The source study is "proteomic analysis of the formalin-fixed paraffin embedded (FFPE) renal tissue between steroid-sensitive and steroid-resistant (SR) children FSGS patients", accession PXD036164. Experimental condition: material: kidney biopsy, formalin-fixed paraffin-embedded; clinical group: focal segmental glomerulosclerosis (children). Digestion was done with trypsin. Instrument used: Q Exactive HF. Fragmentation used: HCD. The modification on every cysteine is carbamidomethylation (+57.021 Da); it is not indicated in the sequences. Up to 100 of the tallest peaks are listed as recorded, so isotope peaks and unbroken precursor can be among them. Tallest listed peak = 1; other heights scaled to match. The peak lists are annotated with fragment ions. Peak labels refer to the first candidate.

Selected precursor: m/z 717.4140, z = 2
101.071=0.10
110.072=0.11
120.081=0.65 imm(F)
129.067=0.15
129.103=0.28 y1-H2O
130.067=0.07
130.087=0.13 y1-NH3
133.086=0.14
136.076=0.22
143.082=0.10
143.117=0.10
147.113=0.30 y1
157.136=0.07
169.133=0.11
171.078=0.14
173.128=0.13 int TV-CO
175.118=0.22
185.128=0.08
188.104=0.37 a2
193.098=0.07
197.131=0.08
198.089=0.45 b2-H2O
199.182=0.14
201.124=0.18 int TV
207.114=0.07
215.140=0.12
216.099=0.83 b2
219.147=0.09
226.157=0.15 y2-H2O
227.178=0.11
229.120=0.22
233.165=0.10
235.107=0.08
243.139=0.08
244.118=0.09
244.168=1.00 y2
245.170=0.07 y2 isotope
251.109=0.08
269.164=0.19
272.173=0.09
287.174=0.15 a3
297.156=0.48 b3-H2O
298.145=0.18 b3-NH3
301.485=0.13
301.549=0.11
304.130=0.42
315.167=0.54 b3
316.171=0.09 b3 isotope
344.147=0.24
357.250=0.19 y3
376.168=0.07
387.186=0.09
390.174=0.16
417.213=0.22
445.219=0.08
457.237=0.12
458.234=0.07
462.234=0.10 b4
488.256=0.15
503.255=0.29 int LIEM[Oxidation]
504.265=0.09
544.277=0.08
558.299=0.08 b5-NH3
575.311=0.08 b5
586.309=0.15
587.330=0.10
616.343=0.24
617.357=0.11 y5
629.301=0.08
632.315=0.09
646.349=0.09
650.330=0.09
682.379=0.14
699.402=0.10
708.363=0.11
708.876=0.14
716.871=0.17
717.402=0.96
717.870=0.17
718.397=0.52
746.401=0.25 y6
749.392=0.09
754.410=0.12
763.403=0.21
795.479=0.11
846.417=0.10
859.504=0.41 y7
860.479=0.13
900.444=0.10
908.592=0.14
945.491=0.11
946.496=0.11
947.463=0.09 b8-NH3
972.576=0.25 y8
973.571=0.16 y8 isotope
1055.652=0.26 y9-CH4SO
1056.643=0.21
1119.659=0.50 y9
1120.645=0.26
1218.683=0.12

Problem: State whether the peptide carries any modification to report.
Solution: Yes - oxidation on M8.

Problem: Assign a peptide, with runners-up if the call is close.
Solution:
- NTVFLIEM[Oxidation]LLPK: almost certain

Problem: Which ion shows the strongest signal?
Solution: Ion: y2. m/z: 244.168. Corresponds to the last 2 residues (PK), charge 1+.

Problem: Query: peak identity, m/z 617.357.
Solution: m/z 617.357 represents y5, namely the last 5 residues (MLLPK), charge 1+.

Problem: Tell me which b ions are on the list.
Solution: b2, b3, b4 and b5.

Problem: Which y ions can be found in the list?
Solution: y1, y2, y3, y5, y6, y7, y8 and y9.